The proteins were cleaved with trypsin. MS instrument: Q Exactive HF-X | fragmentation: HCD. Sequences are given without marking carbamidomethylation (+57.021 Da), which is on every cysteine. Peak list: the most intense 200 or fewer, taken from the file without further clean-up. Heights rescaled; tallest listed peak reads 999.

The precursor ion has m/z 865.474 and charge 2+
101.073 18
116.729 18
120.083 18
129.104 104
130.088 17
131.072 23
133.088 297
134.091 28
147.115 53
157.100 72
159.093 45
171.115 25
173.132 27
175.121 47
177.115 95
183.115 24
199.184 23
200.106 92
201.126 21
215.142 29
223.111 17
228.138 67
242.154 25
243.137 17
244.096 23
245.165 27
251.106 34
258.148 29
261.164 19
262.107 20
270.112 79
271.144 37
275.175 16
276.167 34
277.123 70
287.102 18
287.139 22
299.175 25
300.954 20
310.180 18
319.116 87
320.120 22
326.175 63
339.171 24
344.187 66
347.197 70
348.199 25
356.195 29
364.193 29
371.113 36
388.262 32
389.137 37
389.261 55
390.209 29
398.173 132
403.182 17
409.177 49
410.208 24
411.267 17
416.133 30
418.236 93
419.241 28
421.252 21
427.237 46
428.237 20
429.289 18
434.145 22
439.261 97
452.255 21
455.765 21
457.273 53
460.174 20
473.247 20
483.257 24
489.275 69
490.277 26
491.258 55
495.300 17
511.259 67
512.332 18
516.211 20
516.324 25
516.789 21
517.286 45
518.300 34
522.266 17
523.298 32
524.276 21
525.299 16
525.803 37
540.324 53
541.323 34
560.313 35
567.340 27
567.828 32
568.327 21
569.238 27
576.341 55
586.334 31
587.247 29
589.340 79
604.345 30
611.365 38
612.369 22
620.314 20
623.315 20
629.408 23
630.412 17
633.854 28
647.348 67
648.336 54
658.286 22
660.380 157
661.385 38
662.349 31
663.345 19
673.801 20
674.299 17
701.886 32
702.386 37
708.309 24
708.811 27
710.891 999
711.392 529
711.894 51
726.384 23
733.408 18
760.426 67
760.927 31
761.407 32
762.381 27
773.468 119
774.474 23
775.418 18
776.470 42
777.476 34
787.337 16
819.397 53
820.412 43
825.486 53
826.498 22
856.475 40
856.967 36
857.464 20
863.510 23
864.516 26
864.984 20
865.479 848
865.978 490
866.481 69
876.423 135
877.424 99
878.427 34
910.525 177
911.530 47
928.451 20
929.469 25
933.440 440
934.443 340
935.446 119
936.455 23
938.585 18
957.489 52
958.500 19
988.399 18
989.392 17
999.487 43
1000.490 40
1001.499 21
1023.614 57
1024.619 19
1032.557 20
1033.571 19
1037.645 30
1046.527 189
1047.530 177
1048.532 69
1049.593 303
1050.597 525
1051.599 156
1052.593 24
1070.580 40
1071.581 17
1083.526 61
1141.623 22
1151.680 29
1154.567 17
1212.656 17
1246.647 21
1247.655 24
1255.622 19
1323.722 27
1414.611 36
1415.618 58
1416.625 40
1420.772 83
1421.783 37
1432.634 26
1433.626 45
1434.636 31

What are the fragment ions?
175.121 y1 +R, 276.167 y2 +T, 389.261 y3 +I, 518.300 y4 +E, 589.340 y5 +A, 660.380 y6 +A, 773.468 y7 +L, 910.525 y8 +H, 455.765 y8++, 1023.614 y9 +L, 1151.680 y10 +Q, 576.341 y10++, 633.854 y11++ +D, 1323.722 y12 +G, 1420.772 y13 +P, 710.891 y13++, 760.426 y14++ +V, 310.180 b3 +[Gln->pyro-Glu]-QVV, 957.489 b9, 1070.580 b10 +L, 1141.623 b11 +A, 1212.656 b12 +A, 567.340 y10-H2O++, 567.828 y10-NH3++, 701.886 y13-H2O++, 702.386 y13-NH3++, 390.209 b4-NH3, 662.349 b13-H2O++, 183.115 a2, 856.475 prec-H2O++, 865.479 prec++, 270.112 internal-PGD, 326.175 internal-EIT-H2O, 344.187 internal-EIT, 398.173 internal-PGDQ, 511.259 internal-PGDQL, 101.073 Imm-Q, 568.327 y10-NH3++ M+1, 661.385 y6 M+1, 711.392 y13++ M+1, 711.894 y13++ M+2, 760.927 y14++ M+1, 774.474 y7 M+1, 865.978 prec++ M+1, 866.481 prec++ M+2, 911.530 y8 M+1, 958.500 b9 M+1, 1024.619 y9 M+1, 1071.581 b10 M+1, 1421.783 y13 M+1

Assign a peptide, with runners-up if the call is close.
{"[Gln->pyro-Glu]-QVVPGDQLHLAAEITR": 0.90}

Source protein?
3-hydroxyacyl-[acyl-carrier-protein] dehydratase FabZ (fabZ, A0A1D2K5T4, Brochothrix thermosphacta), residues 95 to 110.

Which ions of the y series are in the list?
y1, y2, y3, y4, y5, y6, y7, y8, y9, y10, y11, y12, y13 and y14.

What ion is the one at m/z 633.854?
Ion y11++ is the peak at m/z 633.854: the last 11 residues (DQLHLAAEITR), charge 2+.